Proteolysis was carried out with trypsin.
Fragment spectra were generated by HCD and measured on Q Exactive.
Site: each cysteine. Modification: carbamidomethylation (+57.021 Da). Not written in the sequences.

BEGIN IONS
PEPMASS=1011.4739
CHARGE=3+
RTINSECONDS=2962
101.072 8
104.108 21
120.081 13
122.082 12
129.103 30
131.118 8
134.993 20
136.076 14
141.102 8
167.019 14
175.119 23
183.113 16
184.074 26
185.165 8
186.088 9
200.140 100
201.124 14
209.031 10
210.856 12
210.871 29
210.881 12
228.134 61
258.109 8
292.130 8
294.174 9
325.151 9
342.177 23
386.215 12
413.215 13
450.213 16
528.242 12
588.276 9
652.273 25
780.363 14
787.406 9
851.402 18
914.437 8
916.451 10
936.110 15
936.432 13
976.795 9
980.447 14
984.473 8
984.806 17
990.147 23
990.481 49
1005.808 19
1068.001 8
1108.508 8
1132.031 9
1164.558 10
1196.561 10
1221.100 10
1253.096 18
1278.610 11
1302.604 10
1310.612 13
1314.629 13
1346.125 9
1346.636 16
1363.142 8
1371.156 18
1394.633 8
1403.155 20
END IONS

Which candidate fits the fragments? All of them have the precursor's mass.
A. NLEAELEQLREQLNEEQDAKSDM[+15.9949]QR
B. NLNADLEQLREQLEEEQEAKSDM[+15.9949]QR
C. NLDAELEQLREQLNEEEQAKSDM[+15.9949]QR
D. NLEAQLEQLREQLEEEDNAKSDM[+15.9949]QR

Choice B (NLNADLEQLREQLEEEQEAKSDM[+15.9949]QR). Matched fragment ions of the b and y series: 7 for A, 18 for B, 8 for C and 7 for D.

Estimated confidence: 90%
Fragment assignments: immonium Q at 101.07, y(1) at 175.12, int(NA) at 186.09, a(2) at 200.14, b(2) at 228.13, int(EQ) at 258.11, b(3)-NH3 at 325.15, b(3) at 342.18, y(3)-CH4SO at 386.22, b(4) at 413.22, y(3) at 450.21, b(5) at 528.24, y(5)-CH4SO at 588.28, y(5) at 652.27, y(6) at 780.36, y(7)-CH4SO at 787.41, y(7) at 851.40, y(8)-CH4SO at 916.45, y(8) at 980.45, precursor-CH4SO+++ at 990.15, precursor-CH4SO+++ 13C at 990.48, precursor-NH3+++ at 1005.81, y(17)++ at 1068.00, y(9) at 1108.51, y(18)++ at 1132.03, y(19)-CH4SO++ at 1164.56, y(19)++ at 1196.56, y(20)-CH4SO++ at 1221.10, y(20)++ at 1253.10, y(21)-CH4SO++ at 1278.61, y(21)++ at 1310.61, y(22)++ at 1346.13, y(22)++ 13C at 1346.64, y(23)-CH4SO++ at 1371.16, y(23)-NH3++ at 1394.63, y(23)++ at 1403.16